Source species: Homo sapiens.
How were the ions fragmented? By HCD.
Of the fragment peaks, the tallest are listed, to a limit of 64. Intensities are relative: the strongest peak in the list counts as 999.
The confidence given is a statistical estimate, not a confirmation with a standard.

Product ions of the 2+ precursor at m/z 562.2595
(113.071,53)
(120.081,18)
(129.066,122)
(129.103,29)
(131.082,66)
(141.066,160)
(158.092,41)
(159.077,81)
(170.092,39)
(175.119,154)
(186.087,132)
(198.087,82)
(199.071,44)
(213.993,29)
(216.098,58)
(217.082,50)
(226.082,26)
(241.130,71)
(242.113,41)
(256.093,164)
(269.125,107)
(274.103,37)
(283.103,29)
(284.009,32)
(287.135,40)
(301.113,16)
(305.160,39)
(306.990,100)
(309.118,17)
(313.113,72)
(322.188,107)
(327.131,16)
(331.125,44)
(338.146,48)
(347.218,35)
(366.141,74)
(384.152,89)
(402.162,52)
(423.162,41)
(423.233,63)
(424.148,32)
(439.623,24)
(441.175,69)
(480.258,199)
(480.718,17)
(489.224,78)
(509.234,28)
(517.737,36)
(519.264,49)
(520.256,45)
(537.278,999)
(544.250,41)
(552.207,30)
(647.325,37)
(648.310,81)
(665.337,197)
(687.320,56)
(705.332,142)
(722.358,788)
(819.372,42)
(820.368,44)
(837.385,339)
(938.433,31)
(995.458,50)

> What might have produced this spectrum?
AGGTDGQGGTFR (confident, 99%)

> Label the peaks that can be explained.
- 120.081: imm. F
- 129.066: b2
- 131.082: int GT-CO
- 141.066: int GT-H2O
- 158.092: a3
- 159.077: int GT
- 175.119: y1
- 186.087: b3
- 198.087: int GGT-H2O
- 199.071: int TD-H2O
- 216.098: int GGT
- 217.082: int TD
- 256.093: int GTD-H2O
- 269.125: b4-H2O
- 274.103: int GTD
- 287.135: b4
- 301.113: int DGQ
- 305.160: y2-NH3
- 322.188: y2
- 331.125: int GGTD
- 384.152: b5-H2O
- 402.162: b5
- 423.233: y3
- 441.175: b6-H2O
- 480.258: y4
- 489.224: y10-H2O++
- 517.737: y11-H2O++
- 519.264: y5-H2O
- 520.256: y5-NH3
- 537.278: y5
- 647.325: y6-H2O
- 648.310: y6-NH3
- 665.337: y6
- 705.332: y7-NH3
- 722.358: y7
- 819.372: y8-H2O
- 837.385: y8
- 938.433: y9
- 995.458: y10

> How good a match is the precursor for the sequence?
Referenced to the computed m/z of 562.2600, the error is -0.8 ppm.